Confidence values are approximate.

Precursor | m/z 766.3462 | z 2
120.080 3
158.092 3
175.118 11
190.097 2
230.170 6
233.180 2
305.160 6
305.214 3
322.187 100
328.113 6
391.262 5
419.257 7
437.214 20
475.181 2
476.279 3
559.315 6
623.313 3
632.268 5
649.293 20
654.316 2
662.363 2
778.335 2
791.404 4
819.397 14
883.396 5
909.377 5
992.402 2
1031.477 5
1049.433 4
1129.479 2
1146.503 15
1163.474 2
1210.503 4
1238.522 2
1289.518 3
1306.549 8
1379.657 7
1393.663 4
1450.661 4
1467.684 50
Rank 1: [TMTpro]-NGM[Oxidation]MEPDDFR
How sure: very high, 99%
PTMs: a TMTpro tag on the N-terminus and oxidation on M3 | Chemical formula: C57[13C]7H99N15[15N]2O22S2 | Calculated monoisotopic mass: 1530.6768 Da | Precursor error: +0.7 ppm | From protein: Alpha-actinin-3 (Actn3, O88990) | Organism: Mus musculus | Precursor neutral mass: 1530.678 Da | Order taken from the database: P6-D7
Peak identities: [(175.118, "y1"), (322.187, "y2"), (437.214, "y3"), (649.293, "y5"), (778.335, "y6"), (909.377, "y7"), (419.257, "b1"), (476.279, "b2"), (623.313, "b3"), (883.396, "b5"), (1210.503, "b8"), (158.092, "y1-NH3"), (305.160, "y2-NH3"), (632.268, "y5-NH3"), (1049.433, "y9-CH4SO"), (559.315, "b3-CH4SO"), (819.397, "b5-CH4SO"), (1031.477, "b7-CH4SO"), (1146.503, "b8-CH4SO"), (391.262, "a1"), (328.113, "internal PDD"), (475.181, "internal PDDF"), (120.080, "immonium F"), (305.214, "intact tag")]

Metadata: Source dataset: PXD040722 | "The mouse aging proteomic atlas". The sample is from Mus musculus. The sample: strain: C57BL/6J; genotype: wild type; mixed in run: ages 6, 15, 24 and 30 months. The enzyme used for digestion was trypsin. MS used: Orbitrap Fusion Lumos.